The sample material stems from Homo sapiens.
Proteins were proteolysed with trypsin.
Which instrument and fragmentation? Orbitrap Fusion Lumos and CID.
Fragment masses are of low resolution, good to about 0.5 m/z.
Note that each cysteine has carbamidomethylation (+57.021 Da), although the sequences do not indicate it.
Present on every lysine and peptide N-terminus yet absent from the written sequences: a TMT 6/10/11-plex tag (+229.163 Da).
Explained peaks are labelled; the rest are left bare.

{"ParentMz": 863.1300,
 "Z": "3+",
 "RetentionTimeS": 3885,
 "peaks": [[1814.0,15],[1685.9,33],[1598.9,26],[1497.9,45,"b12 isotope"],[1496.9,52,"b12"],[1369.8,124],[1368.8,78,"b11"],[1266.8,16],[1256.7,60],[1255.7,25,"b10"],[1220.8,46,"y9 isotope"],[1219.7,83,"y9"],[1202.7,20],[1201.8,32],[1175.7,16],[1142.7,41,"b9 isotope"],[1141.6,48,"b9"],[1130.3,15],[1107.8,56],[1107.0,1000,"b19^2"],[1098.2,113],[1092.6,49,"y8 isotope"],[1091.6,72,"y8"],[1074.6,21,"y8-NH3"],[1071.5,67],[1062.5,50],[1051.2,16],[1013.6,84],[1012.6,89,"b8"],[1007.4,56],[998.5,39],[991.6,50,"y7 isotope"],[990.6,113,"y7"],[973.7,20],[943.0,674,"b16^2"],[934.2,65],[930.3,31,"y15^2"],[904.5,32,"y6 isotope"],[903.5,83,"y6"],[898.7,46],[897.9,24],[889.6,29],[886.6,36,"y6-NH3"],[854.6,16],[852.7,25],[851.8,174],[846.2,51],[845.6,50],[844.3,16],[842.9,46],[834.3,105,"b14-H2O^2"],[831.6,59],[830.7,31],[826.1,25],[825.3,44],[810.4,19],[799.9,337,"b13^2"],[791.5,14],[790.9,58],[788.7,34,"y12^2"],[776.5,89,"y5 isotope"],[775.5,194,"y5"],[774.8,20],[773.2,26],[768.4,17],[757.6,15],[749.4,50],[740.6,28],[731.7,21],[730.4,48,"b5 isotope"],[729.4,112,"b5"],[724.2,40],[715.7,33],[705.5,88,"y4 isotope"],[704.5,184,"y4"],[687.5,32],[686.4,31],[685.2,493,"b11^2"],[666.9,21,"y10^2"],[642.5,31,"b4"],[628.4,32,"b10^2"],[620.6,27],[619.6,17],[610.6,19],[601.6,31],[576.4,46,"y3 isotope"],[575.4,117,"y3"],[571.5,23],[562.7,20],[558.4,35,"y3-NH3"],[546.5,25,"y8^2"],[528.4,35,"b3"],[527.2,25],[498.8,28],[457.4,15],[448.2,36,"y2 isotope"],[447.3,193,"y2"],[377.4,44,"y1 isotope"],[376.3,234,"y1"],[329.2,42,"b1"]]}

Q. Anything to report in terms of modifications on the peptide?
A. Negative.

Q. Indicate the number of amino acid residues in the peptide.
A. Peptide length = 20 residues.

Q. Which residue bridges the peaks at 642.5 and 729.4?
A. Observed 86.9, residue mass 87.0, matched to serine (S).

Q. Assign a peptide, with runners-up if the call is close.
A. VAQNSPSVENIQTSQAEQAK
P(correct): 99%

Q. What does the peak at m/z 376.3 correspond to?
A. At m/z 376.3: y1, corresponding to the last residue (K), charge 1+.